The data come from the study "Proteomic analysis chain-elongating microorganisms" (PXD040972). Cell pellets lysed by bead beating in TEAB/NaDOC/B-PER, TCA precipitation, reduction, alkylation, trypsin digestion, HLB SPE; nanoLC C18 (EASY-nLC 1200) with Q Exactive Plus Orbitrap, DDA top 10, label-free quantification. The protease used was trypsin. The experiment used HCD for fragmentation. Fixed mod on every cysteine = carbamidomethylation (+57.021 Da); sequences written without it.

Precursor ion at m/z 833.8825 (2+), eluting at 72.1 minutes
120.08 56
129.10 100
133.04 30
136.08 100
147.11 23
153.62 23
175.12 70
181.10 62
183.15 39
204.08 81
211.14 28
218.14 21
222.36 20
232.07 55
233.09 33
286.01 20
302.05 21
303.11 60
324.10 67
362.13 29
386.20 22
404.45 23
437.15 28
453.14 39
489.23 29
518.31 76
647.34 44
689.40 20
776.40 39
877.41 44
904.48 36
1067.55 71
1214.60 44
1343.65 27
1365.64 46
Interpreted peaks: 175.12 (y1 +R); 518.31 (y4 +PFV); 647.34 (y5 +E); 776.40 (y6 +E); 904.48 (y7 +K); 1067.55 (y8 +Y); 1214.60 (y9 +F); 1343.65 (y10 +E); 324.10 (b2 +YC); 453.14 (b3 +E); 437.15 (internal-CEF); 120.08 (immonium F); 133.04 (immonium C(cam)); 136.08 (immonium Y)
Interpretation: YCEFYKEEPFVR (99%)
Modifications: only the fixed ones | Calculated mass: 1665.7497 Da | Share of listed intensity explained: 48% | Bond coverage: 8 of 11 | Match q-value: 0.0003 | Observed mass: 1665.750 Da | Order not shown by the fragments: Y1-C2, P9-V11